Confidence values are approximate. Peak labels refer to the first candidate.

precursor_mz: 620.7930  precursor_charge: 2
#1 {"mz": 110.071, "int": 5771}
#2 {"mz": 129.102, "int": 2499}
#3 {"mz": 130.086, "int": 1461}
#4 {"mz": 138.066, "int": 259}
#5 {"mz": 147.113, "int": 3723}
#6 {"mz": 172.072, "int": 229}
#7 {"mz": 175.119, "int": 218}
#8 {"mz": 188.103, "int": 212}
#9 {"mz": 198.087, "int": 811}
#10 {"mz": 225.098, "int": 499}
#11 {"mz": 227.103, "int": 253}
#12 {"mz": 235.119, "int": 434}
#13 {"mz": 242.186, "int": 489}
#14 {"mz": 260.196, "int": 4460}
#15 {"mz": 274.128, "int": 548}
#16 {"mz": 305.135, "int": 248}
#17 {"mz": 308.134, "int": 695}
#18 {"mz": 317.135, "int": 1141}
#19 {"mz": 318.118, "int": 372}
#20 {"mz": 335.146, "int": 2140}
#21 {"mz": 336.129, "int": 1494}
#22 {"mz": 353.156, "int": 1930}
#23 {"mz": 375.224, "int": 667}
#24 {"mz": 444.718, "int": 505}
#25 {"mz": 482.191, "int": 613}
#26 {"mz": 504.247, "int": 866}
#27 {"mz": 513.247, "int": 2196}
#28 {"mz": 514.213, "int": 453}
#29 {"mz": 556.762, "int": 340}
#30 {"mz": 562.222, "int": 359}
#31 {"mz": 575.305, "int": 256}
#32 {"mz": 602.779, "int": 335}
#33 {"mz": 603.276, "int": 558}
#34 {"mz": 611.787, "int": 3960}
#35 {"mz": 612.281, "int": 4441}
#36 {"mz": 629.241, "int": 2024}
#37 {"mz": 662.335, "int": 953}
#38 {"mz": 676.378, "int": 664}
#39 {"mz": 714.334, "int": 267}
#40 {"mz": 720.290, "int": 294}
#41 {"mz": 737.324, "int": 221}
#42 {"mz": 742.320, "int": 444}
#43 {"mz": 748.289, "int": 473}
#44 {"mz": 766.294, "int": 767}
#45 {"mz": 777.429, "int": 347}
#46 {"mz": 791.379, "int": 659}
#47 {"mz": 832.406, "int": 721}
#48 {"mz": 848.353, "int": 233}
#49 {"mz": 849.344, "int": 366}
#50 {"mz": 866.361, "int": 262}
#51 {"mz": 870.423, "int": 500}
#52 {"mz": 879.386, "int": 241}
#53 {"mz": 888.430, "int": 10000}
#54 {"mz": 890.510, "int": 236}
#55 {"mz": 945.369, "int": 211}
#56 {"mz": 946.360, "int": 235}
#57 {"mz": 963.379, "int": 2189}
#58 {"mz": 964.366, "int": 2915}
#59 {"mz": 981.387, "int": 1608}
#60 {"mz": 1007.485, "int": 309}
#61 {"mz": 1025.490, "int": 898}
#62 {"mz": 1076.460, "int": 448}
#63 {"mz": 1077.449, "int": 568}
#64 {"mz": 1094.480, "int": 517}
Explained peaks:
  147.11 y1 +K
  260.20 y2 +L
  375.22 y3 +D
  575.31 y5 +AE
  662.34 y6 +S
  791.38 y7 +E
  888.43 y8 +P
  444.72 y8(2+)
  1025.49 y9 +H
  513.25 y9(2+)
  556.76 y10(2+) +S
  353.16 b3 +QSH
  737.32 b7
  866.36 b8 +E
  981.39 b9 +D
  1094.48 b10 +L
  129.10 y1-18
  130.09 y1-17
  242.19 y2-18
  870.42 y8-18
  1007.49 y9-18
  504.25 y9-18(2+)
  198.09 b2-18
  335.15 b3-18
  336.13 b3-17
  562.22 b5-17
  720.29 b7-17
  848.35 b8-18
  849.34 b8-17
  963.38 b9-18
  964.37 b9-17
  482.19 b9-18(2+)
  1076.46 b10-18
  1077.45 b10-17
  188.10 a2
  611.79 precursor-18(2+)
  612.28 precursor-17(2+)
  225.10 int(SH)
  227.10 int(PE)
  235.12 int(HP)
  514.21 int(PESAE)
  629.24 int(PESAED)
  110.07 immonium H
ID: QSHPESAEDLK
How sure: 99%
Could also be: none in contention
Mods: none | Chemical formula: C51H81N15O21 | Theoretical neutral mass: 1239.5731 Da | Precursor mass error: -1.4 ppm | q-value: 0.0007 | Order not shown by the fragments: none

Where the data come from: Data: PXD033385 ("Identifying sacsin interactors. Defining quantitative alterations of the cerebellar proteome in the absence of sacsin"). The study covers Homo sapiens and Mus musculus. Sample conditions: strain: C57BL/6; material: cerebellum; genotype: Sacs knockout; extract: whole tissue lysate (8 M urea); method: Orbitrap Exploris 480. Digestion protease: trypsin. MS2 fragmentation method: HCD.